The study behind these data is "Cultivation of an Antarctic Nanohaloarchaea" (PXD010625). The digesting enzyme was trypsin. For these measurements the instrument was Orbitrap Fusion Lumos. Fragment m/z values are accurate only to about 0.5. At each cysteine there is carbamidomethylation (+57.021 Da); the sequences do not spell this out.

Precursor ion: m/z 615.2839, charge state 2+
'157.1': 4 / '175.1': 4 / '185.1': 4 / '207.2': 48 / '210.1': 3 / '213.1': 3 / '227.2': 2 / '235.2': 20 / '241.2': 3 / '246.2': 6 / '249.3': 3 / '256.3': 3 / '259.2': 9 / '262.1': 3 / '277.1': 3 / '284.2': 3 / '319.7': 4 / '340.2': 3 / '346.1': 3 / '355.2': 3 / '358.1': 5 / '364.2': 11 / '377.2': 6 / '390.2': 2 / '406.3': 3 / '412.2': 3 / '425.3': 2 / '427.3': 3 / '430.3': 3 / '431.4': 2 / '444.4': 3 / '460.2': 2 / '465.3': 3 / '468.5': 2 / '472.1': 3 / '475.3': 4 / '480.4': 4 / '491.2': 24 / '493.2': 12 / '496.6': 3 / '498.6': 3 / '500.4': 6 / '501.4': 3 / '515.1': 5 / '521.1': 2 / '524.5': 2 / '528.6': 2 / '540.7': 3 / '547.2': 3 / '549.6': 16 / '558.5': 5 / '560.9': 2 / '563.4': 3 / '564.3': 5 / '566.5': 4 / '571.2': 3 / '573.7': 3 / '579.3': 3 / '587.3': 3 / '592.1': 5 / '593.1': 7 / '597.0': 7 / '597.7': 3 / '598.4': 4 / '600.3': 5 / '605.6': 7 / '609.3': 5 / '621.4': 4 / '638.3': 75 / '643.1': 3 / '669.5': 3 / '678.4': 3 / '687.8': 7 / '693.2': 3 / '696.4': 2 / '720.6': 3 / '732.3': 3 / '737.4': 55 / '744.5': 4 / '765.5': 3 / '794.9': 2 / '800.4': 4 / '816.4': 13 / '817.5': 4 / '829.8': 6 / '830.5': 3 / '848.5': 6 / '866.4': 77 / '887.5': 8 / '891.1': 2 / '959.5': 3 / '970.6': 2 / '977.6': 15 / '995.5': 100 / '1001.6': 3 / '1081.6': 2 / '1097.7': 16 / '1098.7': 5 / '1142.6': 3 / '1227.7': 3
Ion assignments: [(175.1, "y_1 +R"), (246.2, "y_2 +A"), (377.2, "y_3 +M"), (491.2, "y_4 +N"), (638.3, "y_5 +F"), (737.4, "y_6 +V"), (866.4, "y_7 +E"), (995.5, "y_8 +E"), (1142.6, "y_9 +F"), (235.2, "b_2 +SF"), (364.2, "b_3 +E"), (493.2, "b_4 +E"), (848.5, "y_7-H2O"), (977.6, "y_8-H2O"), (346.1, "b_3-H2O"), (475.3, "b_4-H2O"), (207.2, "a_2"), (465.3, "a_4"), (564.3, "a_5")]
First choice: SFEEVFNMAR
Certainty: 0.99
Other possibilities: none in contention
Mods: none
Elemental formula: C54H80N14O17S
Matched intensity: 60%
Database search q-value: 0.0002
Order not shown by the fragments: none